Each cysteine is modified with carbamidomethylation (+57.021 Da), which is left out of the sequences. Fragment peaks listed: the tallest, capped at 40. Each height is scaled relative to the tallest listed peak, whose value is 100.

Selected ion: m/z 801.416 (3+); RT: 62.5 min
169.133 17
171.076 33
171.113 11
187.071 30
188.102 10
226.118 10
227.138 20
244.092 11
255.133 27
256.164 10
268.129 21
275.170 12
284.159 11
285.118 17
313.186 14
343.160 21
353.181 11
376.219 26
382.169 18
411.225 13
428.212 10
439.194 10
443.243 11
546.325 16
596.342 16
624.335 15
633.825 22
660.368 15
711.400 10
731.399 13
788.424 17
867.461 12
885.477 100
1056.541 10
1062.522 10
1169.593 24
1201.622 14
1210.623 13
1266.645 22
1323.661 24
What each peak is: 171.076: int(P(+15.99)G) | 171.113: int(GL) | 187.071: b2 | 226.118: int(PGA) | 227.138: int(LP(+15.99)) | 268.129: b3-H2O | 275.170: y3 | 284.159: int(GLP(+15.99)) | 285.118: int(P(+15.99)GN) | 343.160: b4 | 376.219: y4 | 382.169: int(PP(+15.99)GN) | 428.212: int(P(+15.99)GLSG) | 439.194: int(P(+15.99)GNPG) | 443.243: y10²⁺ | 546.325: y6 | 633.825: y14²⁺ | 660.368: y7 | 731.399: y8 | 788.424: y9 | 867.461: y10-H2O | 885.477: y10 | 1056.541: y12 | 1169.593: y13 | 1201.622: precursor²⁺ | 1266.645: y14 | 1323.661: y15
Assignment: GEVGLP(+15.99)GLSGPVGPP(+15.99)GNPGANGLTGAK
Match confidence: 0.60
Lower-ranked matches: GEVGLPGLSGP(+15.99)VGPP(+15.99)GNPGANGLTGAK, probability 0.05
The site of the modification is ambiguous.
Observed mass: 2401.226 Da

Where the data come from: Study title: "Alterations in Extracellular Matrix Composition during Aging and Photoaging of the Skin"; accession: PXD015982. The analysed material came from Homo sapiens. The proteins underwent trypsin digestion. The measurements used LTQ Orbitrap Velos as the mass spectrometer and HCD for fragmentation.